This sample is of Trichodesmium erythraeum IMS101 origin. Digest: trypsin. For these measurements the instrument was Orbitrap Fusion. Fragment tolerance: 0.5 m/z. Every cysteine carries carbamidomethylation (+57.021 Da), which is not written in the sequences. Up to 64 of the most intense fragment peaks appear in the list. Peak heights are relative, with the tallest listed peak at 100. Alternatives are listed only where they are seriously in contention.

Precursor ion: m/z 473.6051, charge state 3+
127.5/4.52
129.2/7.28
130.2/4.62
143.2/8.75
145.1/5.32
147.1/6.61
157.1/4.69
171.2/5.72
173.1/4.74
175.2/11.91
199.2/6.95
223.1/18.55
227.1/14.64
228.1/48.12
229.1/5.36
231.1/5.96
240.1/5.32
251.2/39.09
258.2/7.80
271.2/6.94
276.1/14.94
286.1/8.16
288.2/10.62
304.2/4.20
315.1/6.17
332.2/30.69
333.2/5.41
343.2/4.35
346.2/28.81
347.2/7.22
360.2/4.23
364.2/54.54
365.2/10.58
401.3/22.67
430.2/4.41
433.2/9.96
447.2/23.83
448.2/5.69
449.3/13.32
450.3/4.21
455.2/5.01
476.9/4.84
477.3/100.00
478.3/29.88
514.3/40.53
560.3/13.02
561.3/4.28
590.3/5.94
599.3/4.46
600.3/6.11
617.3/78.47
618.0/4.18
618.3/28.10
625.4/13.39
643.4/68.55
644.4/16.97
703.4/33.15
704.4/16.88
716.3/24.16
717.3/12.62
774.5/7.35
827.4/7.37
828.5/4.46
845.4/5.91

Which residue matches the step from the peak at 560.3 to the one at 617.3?
Observed 57.0, residue mass 57.0, matched to glycine (G).

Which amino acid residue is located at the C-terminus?
It is lysine (K).

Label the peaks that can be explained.
y1: 147.1
a2: 223.1
b2: 251.2
y3-NH3: 315.1
y3: 332.2
b3-H2O: 346.2
b3: 364.2
b3 13C: 365.2
y4: 447.2
y4 13C: 448.2
b4: 477.3
b4 13C: 478.3
y5: 560.3
y5 13C: 561.3
y6-H2O: 599.3
y6-NH3: 600.3
y6: 617.3
b6: 703.4
b6 13C: 704.4
y7: 716.3
y7 13C: 717.3
y8-H2O: 827.4
y8-H2O 13C: 828.5
y8: 845.4

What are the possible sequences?
- HLILPEVGLDGQK (confidence 0.99)

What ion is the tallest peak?
m/z 477.3 corresponds to b4, i.e. the first 4 residues (HLIL), charge 1+.

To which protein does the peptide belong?
UBA/THIF-type NAD/FAD binding fold (Tery_1108, Q116V2), residues 22 to 34.

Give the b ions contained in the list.
b2, b3, b4 and b6.